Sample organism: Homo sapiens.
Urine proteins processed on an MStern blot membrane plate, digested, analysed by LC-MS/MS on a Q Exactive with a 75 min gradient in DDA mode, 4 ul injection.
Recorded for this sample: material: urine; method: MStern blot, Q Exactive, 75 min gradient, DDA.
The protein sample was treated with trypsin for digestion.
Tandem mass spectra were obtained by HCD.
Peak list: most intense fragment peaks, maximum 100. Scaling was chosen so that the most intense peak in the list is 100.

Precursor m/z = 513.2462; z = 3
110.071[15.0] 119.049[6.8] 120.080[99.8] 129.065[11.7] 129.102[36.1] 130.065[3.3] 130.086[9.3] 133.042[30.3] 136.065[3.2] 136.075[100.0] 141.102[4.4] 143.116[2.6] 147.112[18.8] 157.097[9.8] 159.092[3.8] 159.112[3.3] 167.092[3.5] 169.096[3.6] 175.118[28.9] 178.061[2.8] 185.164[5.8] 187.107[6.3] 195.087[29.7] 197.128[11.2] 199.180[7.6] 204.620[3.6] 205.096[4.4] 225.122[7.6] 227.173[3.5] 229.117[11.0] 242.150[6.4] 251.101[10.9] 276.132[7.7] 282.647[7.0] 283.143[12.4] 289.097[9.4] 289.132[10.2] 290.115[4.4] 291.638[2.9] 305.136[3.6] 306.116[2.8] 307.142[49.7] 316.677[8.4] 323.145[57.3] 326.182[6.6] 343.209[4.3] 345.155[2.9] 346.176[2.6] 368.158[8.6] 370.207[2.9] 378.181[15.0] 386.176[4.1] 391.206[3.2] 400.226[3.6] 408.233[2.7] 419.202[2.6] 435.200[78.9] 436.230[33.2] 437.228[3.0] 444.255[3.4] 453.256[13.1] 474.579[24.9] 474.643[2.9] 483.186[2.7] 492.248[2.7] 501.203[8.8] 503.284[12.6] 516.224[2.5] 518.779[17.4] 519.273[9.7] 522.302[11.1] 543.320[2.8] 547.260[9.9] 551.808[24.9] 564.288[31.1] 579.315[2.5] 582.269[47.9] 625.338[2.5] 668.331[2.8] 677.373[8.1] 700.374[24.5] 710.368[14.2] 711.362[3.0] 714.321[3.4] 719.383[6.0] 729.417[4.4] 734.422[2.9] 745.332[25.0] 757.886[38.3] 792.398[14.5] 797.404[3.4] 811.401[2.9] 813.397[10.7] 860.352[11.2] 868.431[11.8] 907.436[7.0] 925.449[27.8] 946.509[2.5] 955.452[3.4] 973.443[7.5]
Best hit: GHQLQLDYFGAC[Carbamidomethyl]K via the M+1 peak, probability 0.90
Modifications: carbamidomethylation on C12; Elemental formula: C68H101N19O20S; Cleavages seen: 11 of 12; Organism: Homo sapiens; Measured neutral mass: 1536.717 Da (M+1 peak); Order not fixed by the main ion series: G1-H2
Identified fragments:
  110.07 H immonium
  120.08 F immonium
  129.07 internal GA
  129.10 y1-H2O
  130.09 y1-NH3
  133.04 C(cam) immonium
  136.08 Y immonium
  147.11 y1
  167.09 a2
  195.09 b2
  205.10 internal FG
  229.12 internal LD
  242.15 internal QL
  276.13 internal FGA
  282.65 b5++
  289.10 internal GAC[Carbamidomethyl]
  289.13 y2-H2O
  290.12 y2-NH3
  291.64 y5++
  305.14 b3-H2O
  306.12 b3-NH3
  307.14 y2
  323.15 b3
  368.16 internal YFG
  370.21 internal QLQ
  378.18 y3
  408.23 a4
  419.20 b4-NH3
  435.20 y4
  436.23 b4
  483.19 internal DYFG
  547.26 b5-NH3
  564.29 b5
  582.27 y5
  677.37 b6
  745.33 y6
  792.40 b7
  860.35 y7
  955.45 b8
  973.44 y8